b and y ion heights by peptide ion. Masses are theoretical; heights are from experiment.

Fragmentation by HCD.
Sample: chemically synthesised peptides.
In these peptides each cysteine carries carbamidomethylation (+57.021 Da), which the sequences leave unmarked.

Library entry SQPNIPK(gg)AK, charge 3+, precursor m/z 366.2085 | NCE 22
[
557.341 [999] y4
441.264 [589] y7^2+
216.098 [330] b2
279.174 [290] y4^2+
427.194 [220] b4
460.288 [110] y3
670.425 [80] y5
784.468 [60] y6
218.150 [40] y2
540.278 [40] b5
147.113 [20] y1
]

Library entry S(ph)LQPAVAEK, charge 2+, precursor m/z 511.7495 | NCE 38
[
614.351 [999] y6
347.193 [370] y3
147.113 [180] y1
446.261 [170] y4
276.155 [110] y2
517.298 [100] y5
307.679 [60] y6^2+
281.090 [30] b2
409.148 [30] b3
742.409 [30] y7
]

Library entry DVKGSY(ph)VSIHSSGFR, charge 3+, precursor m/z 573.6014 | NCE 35
[
553.273 [999] y5
690.332 [859] y6
890.448 [569] y8
688.803 [509] y12^2+
345.670 [410] y6^2+
466.241 [290] y4
752.851 [220] y13^2+
803.416 [220] y7
660.293 [180] y11^2+
175.119 [160] y1
989.516 [150] y9
445.728 [80] y8^2+
495.262 [80] y9^2+
616.777 [80] y10^2+
379.209 [40] y3
670.798 [40] b12^2+
215.103 [30] b2
400.219 [30] b4
487.251 [30] b5
1232.546 [30] y10
322.187 [20] y2
402.212 [20] y7^2+
]

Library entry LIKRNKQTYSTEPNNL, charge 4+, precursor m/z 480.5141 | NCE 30
[
731.904 [999] b12^2+
667.383 [420] b11^2+
132.102 [290] y1
573.343 [200] b9^2+
616.859 [200] b10^2+
837.452 [160] b14^2+
488.272 [80] b12^3+
227.175 [70] b2
246.145 [70] y2
457.241 [60] y4
491.811 [60] b8^2+
382.565 [50] b9^3+
441.288 [40] b7^2+
445.258 [40] b11^3+
780.431 [40] b13^2+
558.637 [30] b14^3+
596.651 [20] b15^3+
]

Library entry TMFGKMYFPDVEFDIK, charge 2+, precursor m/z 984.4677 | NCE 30
[
962.483 [999] y8
260.197 [868] y2
233.095 [723] b2
1272.615 [657] y10
1109.551 [605] y9
147.113 [526] y1
859.384 [473] b7
1006.453 [434] b8
1403.655 [421] y11
696.321 [342] b6
651.335 [197] y5
375.224 [184] y3
522.292 [145] y4
750.403 [145] y6
437.185 [105] b4
]

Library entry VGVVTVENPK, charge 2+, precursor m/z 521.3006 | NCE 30
[
687.367 [999] y6
786.436 [729] y7
256.166 [599] b3
942.525 [330] y9
586.320 [210] y5
157.097 [160] b2
487.251 [130] y4
244.166 [110] y2
358.208 [100] y3
885.504 [80] y8
355.234 [70] b4
393.721 [40] y7^2+
]

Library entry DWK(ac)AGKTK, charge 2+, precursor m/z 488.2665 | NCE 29
[
674.420 [999] y6
504.314 [899] y5
472.219 [370] b3
430.753 [360] y7^2+
433.277 [300] y4
302.114 [280] b2
337.713 [180] y6^2+
248.160 [160] y2
147.113 [150] y1
829.420 [70] b7
543.256 [50] b4
376.255 [30] y3
600.278 [20] b5
]

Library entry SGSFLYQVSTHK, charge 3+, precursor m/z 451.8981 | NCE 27
[
571.320 [999] y5
472.251 [889] y4
862.442 [839] y7
145.061 [639] b2
699.378 [599] y6
488.267 [559] y8^2+
605.317 [370] y10^2+
431.725 [350] y7^2+
561.801 [330] y9^2+
633.828 [320] y11^2+
492.245 [280] b5
975.526 [260] y8
232.093 [230] b3
284.172 [230] y2
385.219 [150] y3
147.113 [100] y1
379.161 [100] b4
350.193 [90] y6^2+
655.309 [70] b6
236.629 [60] y4^2+
286.164 [60] y5^2+
783.367 [20] b7
]

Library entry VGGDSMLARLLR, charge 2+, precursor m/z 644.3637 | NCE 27
[
480.295 [999] y8^2+
175.119 [240] y1
1113.609 [190] b11
594.830 [50] y11^2+
1000.524 [40] b10
288.203 [30] y2
329.146 [30] b4
401.287 [30] y3
566.319 [30] y10^2+
157.097 [20] b2
500.766 [20] b10^2+
1131.630 [20] y10
547.218 [10] b6
]

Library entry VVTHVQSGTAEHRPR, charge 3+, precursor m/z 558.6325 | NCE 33
[
738.377 [999] y13^2+
619.323 [899] y11^2+
569.789 [569] y10^2+
687.853 [370] y12^2+
283.169 [220] y4^2+
199.144 [160] b2
505.760 [150] y9^2+
787.911 [110] y14^2+
437.251 [80] b4
536.319 [80] b5
272.172 [70] y2
565.332 [50] y4
175.119 [40] y1
433.733 [30] y7^2+
462.244 [30] y8^2+
]

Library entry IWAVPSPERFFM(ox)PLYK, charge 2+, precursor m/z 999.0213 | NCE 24
[
1527.766 [999] y12
371.208 [929] b3
764.387 [649] y12^2+
520.313 [500] y4
1477.730 [460] b12
470.276 [340] b4
925.969 [330] b15^2+
300.171 [210] b2
310.176 [190] y2
813.921 [160] y13^2+
844.437 [160] b14^2+
1687.866 [160] b14
814.417 [150] y6
942.479 [130] y15^2+
849.440 [90] y14^2+
147.113 [80] y1
739.368 [80] b12^2+
961.485 [80] y7
1330.694 [80] b11
1117.586 [70] y8
1850.930 [70] b15
880.456 [60] b8
787.895 [50] b13^2+
]

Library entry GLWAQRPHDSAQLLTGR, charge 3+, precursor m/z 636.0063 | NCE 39
[
775.413 [999] y14^2+
868.453 [666] y15^2+
845.484 [595] y8
1194.623 [380] y11
175.119 [357] y1
446.272 [333] y4
559.356 [333] y5
960.511 [285] y9
333.188 [262] y3
739.895 [262] y13^2+
687.415 [214] y6
171.113 [166] b2
758.452 [166] y7
675.865 [143] y12^2+
232.140 [119] y2
357.192 [119] b3
597.815 [119] y11^2+
549.289 [71] y10^2+
712.389 [71] b6
1097.570 [71] y10
428.229 [48] b4
574.783 [48] b10^2+
1219.597 [48] b11
473.754 [24] b8^2+
610.302 [24] b11^2+
]

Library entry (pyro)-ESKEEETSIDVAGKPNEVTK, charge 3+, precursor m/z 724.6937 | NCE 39
[
687.367 [999] y6
456.209 [390] b4
248.160 [310] y2
147.113 [280] y1
943.521 [270] y9
585.251 [250] b5
872.484 [230] y8
1130.485 [200] b10
714.294 [150] b6
902.374 [130] b8
347.229 [110] y3
1157.616 [100] y11
476.271 [90] y4
327.166 [80] b3
590.314 [80] y5
815.342 [60] b7
1042.589 [60] y10
199.071 [50] b2
472.264 [50] y9^2+
408.175 [30] b7^2+
408.235 [30] y7^2+
436.745 [30] y8^2+
521.798 [30] y10^2+
679.370 [30] y13^2+
344.187 [20] y6^2+
579.312 [20] y11^2+
]

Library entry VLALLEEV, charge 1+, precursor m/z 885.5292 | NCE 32
[
284.197 [999] b3
397.281 [539] b4
213.160 [350] b2
510.365 [110] b5
247.129 [80] y2
639.408 [60] b6
118.086 [50] y1
376.171 [50] y3
489.255 [50] y4
768.450 [30] b7
602.340 [20] y5
]